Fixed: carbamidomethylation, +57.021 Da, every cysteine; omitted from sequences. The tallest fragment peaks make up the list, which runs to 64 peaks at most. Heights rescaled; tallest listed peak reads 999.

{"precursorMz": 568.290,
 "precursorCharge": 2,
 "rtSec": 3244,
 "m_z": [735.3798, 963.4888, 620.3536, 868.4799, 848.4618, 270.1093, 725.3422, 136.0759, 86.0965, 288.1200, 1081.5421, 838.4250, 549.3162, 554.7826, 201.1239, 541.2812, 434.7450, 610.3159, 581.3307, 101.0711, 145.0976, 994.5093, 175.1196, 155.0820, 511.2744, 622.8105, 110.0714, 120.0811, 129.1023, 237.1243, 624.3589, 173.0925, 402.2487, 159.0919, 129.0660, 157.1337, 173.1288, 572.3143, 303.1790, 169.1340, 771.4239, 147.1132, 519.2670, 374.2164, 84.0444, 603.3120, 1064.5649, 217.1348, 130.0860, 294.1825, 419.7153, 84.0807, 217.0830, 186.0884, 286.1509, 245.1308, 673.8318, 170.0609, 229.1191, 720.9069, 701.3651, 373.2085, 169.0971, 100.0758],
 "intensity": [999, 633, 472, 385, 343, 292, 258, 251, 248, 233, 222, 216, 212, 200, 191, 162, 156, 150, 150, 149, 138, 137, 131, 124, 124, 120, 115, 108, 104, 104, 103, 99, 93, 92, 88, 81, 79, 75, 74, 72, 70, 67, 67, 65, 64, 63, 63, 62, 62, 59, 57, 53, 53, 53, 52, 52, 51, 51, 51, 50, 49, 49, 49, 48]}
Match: ATDIDAFVQR
Match probability: 99%
Modified residues: none
Molecular formula: C49H78N14O17
Theoretical neutral mass: 1134.5669 Da
Bond coverage: 8 of 9
Source protein: Transmembrane protein (TGME49_271270, S8GJ09)
Order not shown by the fragments: A1-T2
Peak identities:
84.0444 → Q-17 immonium
86.0965 → L/I immonium
101.0711 → Q immonium
120.0811 → F immonium
145.0976 → a2
155.0820 → b2-18
173.0925 → b2
175.1196 → y1
201.1239 → internal DI-28
217.0830 → internal TD
229.1191 → internal DI
270.1093 → b3-18
286.1509 → y2-17
288.1200 → b3
303.1790 → y2
402.2487 → y3
549.3162 → y4
620.3536 → y5
735.3798 → y6
848.4618 → y7
963.4888 → y8

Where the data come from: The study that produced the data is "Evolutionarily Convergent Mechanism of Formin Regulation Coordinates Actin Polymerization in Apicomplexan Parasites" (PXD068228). The sample derives from Toxoplasma gondii ME49. Enzyme used for proteolysis: trypsin. The mass spectrometer was Orbitrap Eclipse.